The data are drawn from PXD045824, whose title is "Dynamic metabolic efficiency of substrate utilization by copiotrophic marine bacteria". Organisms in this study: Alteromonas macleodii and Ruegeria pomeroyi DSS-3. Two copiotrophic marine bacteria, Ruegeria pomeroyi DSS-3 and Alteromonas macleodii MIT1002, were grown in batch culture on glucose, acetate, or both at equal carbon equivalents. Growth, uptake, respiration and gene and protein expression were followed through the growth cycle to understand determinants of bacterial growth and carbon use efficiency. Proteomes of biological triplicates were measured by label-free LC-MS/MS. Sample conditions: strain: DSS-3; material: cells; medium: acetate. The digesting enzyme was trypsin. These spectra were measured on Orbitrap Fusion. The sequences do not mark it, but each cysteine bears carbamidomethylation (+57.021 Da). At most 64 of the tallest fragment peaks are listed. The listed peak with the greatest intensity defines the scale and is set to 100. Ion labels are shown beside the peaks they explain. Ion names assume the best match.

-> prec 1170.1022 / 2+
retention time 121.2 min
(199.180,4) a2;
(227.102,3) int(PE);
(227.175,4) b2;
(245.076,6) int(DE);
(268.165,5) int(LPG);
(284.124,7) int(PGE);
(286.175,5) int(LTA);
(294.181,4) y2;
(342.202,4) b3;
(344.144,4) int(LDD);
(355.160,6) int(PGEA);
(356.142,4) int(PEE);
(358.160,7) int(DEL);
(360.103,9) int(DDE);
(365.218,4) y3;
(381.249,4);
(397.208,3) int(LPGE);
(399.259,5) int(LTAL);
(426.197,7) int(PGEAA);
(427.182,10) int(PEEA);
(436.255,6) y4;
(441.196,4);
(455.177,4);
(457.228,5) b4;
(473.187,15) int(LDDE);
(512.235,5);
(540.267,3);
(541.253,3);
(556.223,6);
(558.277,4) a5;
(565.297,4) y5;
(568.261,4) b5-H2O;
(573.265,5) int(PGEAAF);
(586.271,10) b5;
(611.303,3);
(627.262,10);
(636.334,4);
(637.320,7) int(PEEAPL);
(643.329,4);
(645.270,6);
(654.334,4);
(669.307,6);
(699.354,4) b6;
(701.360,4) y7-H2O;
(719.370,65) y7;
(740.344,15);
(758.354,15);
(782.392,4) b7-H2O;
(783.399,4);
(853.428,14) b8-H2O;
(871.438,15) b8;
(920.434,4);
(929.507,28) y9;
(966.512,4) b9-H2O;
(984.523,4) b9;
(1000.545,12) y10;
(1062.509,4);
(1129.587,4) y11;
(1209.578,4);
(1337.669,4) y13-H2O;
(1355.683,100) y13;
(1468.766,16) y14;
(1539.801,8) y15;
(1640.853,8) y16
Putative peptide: LLDDELTALPEEAPLPGEAAFK
Match confidence: confident, 99%
Next best: -
Modifications: none; Elemental formula: C106H167N23O36; Matched intensity: 81%; Cleavages seen: 16 of 21; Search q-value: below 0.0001; Protein match: Alanine--tRNA ligase (alaS, Q5LRU1); Taxon: Ruegeria pomeroyi; Neutral mass: 2338.190 Da; Order not shown by the fragments: P10-E11, P14-L15, P16-G17, F21-K22